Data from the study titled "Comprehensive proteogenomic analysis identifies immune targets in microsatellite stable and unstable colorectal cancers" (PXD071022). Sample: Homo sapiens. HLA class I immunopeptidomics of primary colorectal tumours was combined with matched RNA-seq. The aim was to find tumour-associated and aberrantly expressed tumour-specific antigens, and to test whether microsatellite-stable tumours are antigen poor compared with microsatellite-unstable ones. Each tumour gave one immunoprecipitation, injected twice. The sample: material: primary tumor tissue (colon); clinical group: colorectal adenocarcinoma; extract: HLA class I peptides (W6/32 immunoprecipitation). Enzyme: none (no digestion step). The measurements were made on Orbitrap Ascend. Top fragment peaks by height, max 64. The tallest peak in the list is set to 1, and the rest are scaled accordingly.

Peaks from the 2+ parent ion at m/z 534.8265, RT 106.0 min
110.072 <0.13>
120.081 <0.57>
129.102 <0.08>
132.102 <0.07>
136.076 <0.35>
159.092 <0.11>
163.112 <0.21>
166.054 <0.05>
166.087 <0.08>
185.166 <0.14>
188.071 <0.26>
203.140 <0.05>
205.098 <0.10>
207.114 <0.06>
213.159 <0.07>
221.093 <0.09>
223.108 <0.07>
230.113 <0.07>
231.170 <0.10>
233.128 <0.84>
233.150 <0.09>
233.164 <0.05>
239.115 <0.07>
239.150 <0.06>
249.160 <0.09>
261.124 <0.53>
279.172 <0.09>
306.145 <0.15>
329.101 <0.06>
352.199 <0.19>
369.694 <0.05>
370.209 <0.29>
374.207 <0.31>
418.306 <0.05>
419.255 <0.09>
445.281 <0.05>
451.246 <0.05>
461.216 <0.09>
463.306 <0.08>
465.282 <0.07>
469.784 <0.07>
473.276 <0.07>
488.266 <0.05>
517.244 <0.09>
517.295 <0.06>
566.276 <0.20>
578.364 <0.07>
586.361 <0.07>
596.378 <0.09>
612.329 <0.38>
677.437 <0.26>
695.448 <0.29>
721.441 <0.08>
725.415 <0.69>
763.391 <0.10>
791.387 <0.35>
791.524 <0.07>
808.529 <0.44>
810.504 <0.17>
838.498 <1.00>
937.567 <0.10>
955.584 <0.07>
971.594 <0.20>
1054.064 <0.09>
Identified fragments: 132.102: y1 | 233.150: y2 | 370.209: y3 | 596.378: y5 | 695.448: y6 | 808.529: y7 | 971.594: y8 | 261.124: b2 | 374.207: b3 | 473.276: b4 | 586.361: b5 | 352.199: y3-H2O | 465.282: y4-H2O | 578.364: y5-H2O | 677.437: y6-H2O | 233.128: a2 | 445.281: a4 | 185.166: internal LV-CO | 213.159: internal LV | 239.115: internal HT | 463.306: internal VLIH | 110.072: Imm-H | 136.076: Imm-Y
Sequence: PYLVLIHTL
Certainty: 0.85
Not ruled out: PYLVLLHTL (0.10)
Modified residues: none
Monoisotopic mass: 1067.6379 Da
Error: +0.5 ppm
Share of listed intensity explained: 43%
Bond coverage: 8 of 8